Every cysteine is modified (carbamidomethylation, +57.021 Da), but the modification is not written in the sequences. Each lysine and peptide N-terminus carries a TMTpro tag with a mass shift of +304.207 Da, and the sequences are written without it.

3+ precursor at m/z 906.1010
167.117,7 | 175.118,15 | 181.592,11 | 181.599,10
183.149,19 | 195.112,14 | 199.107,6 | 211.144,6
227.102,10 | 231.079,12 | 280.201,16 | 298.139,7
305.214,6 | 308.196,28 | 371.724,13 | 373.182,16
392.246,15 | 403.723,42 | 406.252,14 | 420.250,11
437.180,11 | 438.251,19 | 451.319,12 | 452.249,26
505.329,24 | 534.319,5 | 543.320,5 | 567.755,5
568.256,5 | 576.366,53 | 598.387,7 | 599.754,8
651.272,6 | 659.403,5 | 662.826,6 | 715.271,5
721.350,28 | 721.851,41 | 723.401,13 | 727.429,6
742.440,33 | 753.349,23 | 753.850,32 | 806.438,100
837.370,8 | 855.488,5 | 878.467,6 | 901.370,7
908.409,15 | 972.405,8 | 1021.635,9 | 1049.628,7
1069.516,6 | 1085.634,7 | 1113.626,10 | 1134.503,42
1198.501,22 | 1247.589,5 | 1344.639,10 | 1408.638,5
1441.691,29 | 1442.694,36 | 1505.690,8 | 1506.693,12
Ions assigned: 175.118: y1 | 298.139: internal-PEA | 305.214: cleaved tag | 308.196: internal-PPL | 373.182: y3-CH4SO | 392.246: b1 | 437.180: y3 | 505.329: b2 | 567.755: y10-CH4SO(2+) | 568.256: y10-CH4SO(2+) iso1 | 576.366: b3 | 599.754: y10(2+) | 651.272: y5-CH4SO | 659.403: b4-CH4SO | 715.271: y5 | 721.350: y13-CH4SO(2+) | 721.851: y13-CH4SO(2+) iso1 | 723.401: b4 | 753.349: y13(2+) | 753.850: y13(2+) iso1 | 806.438: b5-H3PO4 | 837.370: y7-CH4SO | 901.370: y7 | 908.409: y8-CH4SO | 972.405: y8 | 1113.626: b8-H3PO4 | 1134.503: y10-CH4SO | 1198.501: y10 | 1247.589: y11-CH4SO | 1344.639: y12-CH4SO | 1408.638: y12 | 1441.691: y13-CH4SO | 1442.694: y13-CH4SO iso1 | 1505.690: y13 | 1506.693: y13 iso1
Putative peptide: SLAM(+15.99)T(+79.97)PPLPPLPEASVYDM(+15.99)DR
Confidence: confident
Monoisotopic mass: 2715.2861 Da
Error: -1.8 ppm
Protein match: Sorbin and SH3 domain containing 1 (Sorbs1, A0A5F8MPJ2)
Location: 904-924
Species: Mus musculus
Precursor neutral mass: 2715.281 Da

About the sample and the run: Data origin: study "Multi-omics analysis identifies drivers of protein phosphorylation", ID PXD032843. The origin of the sample is Mus musculus. Recorded for this sample: strain: Collaborative Cross strains (mixed in multiplex); material: heart; treatment: fasted 6 hours; extract: Fe-NTA phosphopeptide enrichment; multiplexed samples: male and female mice of 58 Collaborative Cross strains plus pooled reference. The peptides result from digestion with trypsin. Peptide fragmentation: HCD.